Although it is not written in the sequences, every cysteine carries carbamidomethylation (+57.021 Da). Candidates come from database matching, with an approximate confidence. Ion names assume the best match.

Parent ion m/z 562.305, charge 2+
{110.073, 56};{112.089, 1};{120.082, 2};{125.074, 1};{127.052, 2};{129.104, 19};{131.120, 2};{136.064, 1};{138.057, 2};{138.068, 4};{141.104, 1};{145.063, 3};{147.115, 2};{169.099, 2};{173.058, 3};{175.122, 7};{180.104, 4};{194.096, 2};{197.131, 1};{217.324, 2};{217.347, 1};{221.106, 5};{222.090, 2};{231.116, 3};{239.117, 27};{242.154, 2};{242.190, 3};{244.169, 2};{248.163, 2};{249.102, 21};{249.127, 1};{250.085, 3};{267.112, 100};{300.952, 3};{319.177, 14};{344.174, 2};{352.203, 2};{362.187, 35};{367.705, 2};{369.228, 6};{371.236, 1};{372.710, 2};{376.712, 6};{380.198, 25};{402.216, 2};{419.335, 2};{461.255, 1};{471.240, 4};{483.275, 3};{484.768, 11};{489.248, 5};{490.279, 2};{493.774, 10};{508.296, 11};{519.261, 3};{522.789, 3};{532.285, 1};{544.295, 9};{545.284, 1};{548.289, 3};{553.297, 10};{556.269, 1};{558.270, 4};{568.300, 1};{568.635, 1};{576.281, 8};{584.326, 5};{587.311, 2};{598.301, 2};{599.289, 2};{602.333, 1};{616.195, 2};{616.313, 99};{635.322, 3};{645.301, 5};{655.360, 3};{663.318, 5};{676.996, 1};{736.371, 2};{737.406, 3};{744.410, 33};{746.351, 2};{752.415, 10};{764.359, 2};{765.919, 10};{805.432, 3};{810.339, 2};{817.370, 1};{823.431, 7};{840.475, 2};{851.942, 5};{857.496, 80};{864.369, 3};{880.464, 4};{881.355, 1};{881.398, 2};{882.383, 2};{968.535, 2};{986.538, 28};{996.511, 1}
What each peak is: 175.122 y1 +R | 319.177 y3 +GS | 519.261 y5 +AE | 616.313 y6 +P | 744.410 y7 +K | 372.710 y7++ | 857.496 y8 +L | 986.538 y9 +E | 493.774 y9++ | 267.112 b2 +HE | 380.198 b3 +L | 508.296 b4 +K | 805.432 b7 +PAE | 598.301 y6-H2O | 599.289 y6-NH3 | 840.475 y8-NH3 | 968.535 y9-H2O | 484.768 y9-H2O++ | 249.102 b2-H2O | 362.187 b3-H2O | 239.117 a2 | 352.203 a3 | 553.297 prec-H2O++ | 127.052 int GS-H2O | 141.104 int PA-CO | 145.063 int GS | 169.099 int PA | 242.190 int LK | 371.236 int ELK | 110.073 imm. H | 112.089 imm. R-NH3
ID: HELKPAEGSR
Confidence in the match: 0.99
Modified residues: none
Chemical formula: C47H78N16O16
Precursor neutral mass: 1122.595 Da

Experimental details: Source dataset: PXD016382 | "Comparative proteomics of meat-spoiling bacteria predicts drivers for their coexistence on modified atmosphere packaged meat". The proteins had been digested by trypsin. Instrument: Q Exactive HF-X (fragmentation by HCD).